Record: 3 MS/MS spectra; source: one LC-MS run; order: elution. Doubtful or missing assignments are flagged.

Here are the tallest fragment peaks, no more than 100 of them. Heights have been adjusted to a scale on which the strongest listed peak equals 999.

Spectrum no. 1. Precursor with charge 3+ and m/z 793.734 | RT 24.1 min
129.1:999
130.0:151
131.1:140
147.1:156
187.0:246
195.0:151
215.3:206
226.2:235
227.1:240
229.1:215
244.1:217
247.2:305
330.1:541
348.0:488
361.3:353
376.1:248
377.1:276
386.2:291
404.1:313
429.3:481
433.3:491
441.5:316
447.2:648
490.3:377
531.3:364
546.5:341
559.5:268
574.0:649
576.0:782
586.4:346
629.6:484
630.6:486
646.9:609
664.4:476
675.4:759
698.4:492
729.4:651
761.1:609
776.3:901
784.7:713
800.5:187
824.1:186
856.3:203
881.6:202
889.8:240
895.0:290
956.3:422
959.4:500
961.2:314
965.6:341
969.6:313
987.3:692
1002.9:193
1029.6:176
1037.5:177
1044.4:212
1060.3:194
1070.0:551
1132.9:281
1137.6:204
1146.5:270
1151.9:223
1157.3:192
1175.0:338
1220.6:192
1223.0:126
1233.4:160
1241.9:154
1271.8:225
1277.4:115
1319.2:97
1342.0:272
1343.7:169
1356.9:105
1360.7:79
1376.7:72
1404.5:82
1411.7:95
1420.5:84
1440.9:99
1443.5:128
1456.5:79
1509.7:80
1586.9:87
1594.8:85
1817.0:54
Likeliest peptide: GSDGAASSYQVKQLEEQNARLK - 0.75
Identified fragments:
y1 +K 147.1
y4++ +ARL 244.1
y6 +QN 729.4
y8 +EE 987.3
y11 +KQL 1356.9
y16++ 961.2
b12++ 576.0
b17++ 889.8
y1-H2O 129.1
y15-NH3 1817.0

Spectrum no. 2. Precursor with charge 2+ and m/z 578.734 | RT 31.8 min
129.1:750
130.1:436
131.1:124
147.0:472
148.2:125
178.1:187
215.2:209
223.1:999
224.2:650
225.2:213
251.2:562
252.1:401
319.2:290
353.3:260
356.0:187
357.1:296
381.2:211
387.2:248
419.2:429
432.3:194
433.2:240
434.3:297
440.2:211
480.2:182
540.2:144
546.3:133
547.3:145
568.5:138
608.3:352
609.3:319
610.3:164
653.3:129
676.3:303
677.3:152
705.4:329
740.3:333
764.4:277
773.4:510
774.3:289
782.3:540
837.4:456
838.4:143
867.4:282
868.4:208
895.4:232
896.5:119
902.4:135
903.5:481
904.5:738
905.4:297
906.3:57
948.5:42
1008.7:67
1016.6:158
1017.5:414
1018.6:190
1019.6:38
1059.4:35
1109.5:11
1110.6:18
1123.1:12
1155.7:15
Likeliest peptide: M[+15.9949]CSSDIADGNK - 0.45
Identified fragments:
y1 +K 147.0
y4 +DGN 433.2
b2 +M[+15.9949]C 251.2
b5 +SSD 540.2
b6 +I 653.3
y1-H2O 129.1
a2 223.1

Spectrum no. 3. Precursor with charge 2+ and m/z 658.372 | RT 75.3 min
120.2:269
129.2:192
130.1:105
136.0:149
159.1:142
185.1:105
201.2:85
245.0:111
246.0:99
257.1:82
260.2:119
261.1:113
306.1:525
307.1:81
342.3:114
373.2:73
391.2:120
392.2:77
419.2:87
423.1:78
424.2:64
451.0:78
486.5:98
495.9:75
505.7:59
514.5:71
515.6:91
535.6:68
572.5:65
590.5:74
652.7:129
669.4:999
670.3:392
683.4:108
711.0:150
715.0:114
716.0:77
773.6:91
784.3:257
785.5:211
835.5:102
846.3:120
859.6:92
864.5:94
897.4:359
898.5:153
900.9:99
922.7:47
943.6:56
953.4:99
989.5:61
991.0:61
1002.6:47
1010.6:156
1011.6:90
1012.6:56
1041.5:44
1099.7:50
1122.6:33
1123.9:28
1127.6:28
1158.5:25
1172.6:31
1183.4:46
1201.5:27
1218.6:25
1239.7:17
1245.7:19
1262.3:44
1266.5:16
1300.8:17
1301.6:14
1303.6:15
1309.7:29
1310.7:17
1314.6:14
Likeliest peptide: no confident match

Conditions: Material from Xenopus laevis was analysed. Recorded for this sample: material: egg extract; extract: biotinylated H3.3 N-terminal tail peptide pull-down, streptavidin beads. For digestion, trypsin was used. Run on Orbitrap Fusion, fragmented with HCD. The fragment scans are low resolution (about ±0.5 m/z).